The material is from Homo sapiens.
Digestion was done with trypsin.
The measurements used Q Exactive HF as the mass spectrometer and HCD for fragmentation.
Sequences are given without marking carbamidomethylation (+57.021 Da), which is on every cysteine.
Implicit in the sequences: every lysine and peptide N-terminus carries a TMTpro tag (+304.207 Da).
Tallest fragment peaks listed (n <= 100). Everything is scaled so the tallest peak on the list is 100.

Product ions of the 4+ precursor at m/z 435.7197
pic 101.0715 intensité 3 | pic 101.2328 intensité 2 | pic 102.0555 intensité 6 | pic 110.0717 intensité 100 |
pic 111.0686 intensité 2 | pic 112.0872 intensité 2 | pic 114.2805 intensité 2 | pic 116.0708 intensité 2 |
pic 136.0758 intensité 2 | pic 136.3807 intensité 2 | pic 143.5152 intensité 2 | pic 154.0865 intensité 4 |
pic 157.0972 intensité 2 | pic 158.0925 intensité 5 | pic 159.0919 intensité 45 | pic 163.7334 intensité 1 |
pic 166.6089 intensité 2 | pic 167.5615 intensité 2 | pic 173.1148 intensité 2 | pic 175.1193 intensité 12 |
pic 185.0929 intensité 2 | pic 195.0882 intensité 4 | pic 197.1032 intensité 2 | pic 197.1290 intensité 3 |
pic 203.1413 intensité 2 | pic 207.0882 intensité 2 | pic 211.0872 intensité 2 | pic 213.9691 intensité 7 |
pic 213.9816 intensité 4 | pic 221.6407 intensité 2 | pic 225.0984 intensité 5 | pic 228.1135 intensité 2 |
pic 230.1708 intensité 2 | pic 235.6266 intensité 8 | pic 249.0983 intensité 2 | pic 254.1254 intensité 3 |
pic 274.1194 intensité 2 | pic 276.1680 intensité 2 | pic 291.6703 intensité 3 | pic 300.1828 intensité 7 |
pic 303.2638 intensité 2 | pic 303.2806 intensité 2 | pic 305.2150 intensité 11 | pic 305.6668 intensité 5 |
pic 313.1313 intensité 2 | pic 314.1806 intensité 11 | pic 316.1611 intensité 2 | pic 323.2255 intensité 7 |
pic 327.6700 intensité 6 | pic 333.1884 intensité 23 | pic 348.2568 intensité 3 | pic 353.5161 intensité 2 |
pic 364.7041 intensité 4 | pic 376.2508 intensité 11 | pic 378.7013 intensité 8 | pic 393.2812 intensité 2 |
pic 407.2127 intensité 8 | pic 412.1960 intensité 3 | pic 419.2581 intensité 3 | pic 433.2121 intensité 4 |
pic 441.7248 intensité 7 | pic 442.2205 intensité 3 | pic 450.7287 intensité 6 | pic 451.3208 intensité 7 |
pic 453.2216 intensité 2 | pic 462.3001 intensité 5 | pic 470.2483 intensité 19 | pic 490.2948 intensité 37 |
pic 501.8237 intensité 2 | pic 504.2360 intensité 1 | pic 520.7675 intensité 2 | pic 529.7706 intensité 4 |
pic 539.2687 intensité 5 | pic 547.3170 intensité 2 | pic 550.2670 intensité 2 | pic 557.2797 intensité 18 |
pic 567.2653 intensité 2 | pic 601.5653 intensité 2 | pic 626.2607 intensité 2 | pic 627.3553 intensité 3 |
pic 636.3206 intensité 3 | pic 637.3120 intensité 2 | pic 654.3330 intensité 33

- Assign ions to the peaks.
  imm E 102.0555, imm H 110.0717, imm R-NH3 112.0872, internal PS-CO 157.0972, y1-NH3+ 158.0925, imm W 159.0919, y1+ 175.1193, internal PS 185.0929, internal HG 195.0882, internal SH-CO 197.1032, internal SH-H2O 207.0882, internal SH 225.0984, y4++ 235.6266, internal SW 274.1194, y2+ 276.1680, intact tag 305.2150, b3-NH3++ 305.6668, b3++ 314.1806, y3-NH3+ 316.1611, y6++ 327.6700, y3+ 333.1884, a1+ 348.2568, b1+ 376.2508, b4++ 378.7013, b5++ 407.2127, y7-NH3++ 412.1960, b6-H2O++ 441.7248, b6-NH3++ 442.2205, b6++ 450.7287, y4-NH3+ 453.2216, a2+ 462.3001, y4+ 470.2483, b2+ 490.2948, y5-H2O+ 539.2687, y5+ 557.2797, b3+ 627.3553, y6-H2O+ 636.3206, y6-NH3+ 637.3120, y6+ 654.3330

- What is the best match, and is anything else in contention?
  ANHEGSWPSHGTR
Confidence in the match: 99%
Also possible: none

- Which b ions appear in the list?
  b1, b2, b3, b4, b5 and b6.